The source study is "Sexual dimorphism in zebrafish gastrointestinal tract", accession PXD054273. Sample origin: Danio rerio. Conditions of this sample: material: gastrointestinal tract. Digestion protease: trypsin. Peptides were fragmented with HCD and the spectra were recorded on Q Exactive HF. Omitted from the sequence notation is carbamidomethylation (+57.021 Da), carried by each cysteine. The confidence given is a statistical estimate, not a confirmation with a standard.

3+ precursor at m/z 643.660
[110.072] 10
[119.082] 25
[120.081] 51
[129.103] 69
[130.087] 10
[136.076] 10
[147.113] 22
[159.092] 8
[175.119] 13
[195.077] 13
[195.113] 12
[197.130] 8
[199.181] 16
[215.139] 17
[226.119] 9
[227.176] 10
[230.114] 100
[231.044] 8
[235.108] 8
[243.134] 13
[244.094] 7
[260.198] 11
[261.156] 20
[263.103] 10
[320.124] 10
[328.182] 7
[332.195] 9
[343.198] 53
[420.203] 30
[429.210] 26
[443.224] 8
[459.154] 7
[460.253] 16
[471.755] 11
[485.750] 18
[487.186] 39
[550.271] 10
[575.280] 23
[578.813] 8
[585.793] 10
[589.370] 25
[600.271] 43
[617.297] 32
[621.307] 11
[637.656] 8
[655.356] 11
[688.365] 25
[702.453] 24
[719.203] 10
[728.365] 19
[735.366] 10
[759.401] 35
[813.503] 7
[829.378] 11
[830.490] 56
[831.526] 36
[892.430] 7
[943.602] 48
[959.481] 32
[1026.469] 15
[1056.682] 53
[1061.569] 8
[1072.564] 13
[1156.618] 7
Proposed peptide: M[Oxidation]E[Dehydrated]LDLKELEAAIDQANK - possible / M[Oxidation]ELD[Dehydrated]LKELEAAIDQANK - possible
The site of the modification is ambiguous.
Peak labels for the leading candidate:
[110.072] 10 unknown
[119.082] 25 unknown
[120.081] 51 unknown
[129.103] 69 y1-18
[130.087] 10 y1-17
[136.076] 10 unknown
[147.113] 22 y1
[159.092] 8 unknown
[175.119] 13 unknown
[195.077] 13 b2-64
[195.113] 12 unknown
[197.130] 8 unknown
[199.181] 16 unknown
[215.139] 17 unknown
[226.119] 9 unknown
[227.176] 10 unknown
[230.114] 100 unknown
[231.044] 8 unknown
[235.108] 8 unknown
[243.134] 13 unknown
[244.094] 7 unknown
[260.198] 11 unknown
[261.156] 20 y2
[263.103] 10 unknown
[320.124] 10 unknown
[328.182] 7 unknown
[332.195] 9 y3
[343.198] 53 unknown
[420.203] 30 b7-18^2+
[429.210] 26 b7^2+
[443.224] 8 y4-17
[459.154] 7 unknown
[460.253] 16 y4
[471.755] 11 unknown
[485.750] 18 b8^2+
[487.186] 39 b4
[550.271] 10 b9^2+
[575.280] 23 y5
[578.813] 8 unknown
[585.793] 10 b10^2+
[589.370] 25 unknown
[600.271] 43 b5
[617.297] 32 unknown
[621.307] 11 b11^2+
[637.656] 8 parent-18^3+
[655.356] 11 unknown
[688.365] 25 y6
[702.453] 24 unknown
[719.203] 10 unknown
[728.365] 19 b6
[735.366] 10 b13^2+
[759.401] 35 y7
[813.503] 7 unknown
[829.378] 11 unknown
[830.490] 56 unknown
[831.526] 36 unknown
[892.430] 7 unknown
[943.602] 48 unknown
[959.481] 32 y9
[1026.469] 15 unknown
[1056.682] 53 unknown
[1061.569] 8 unknown
[1072.564] 13 y10
[1156.618] 7 unknown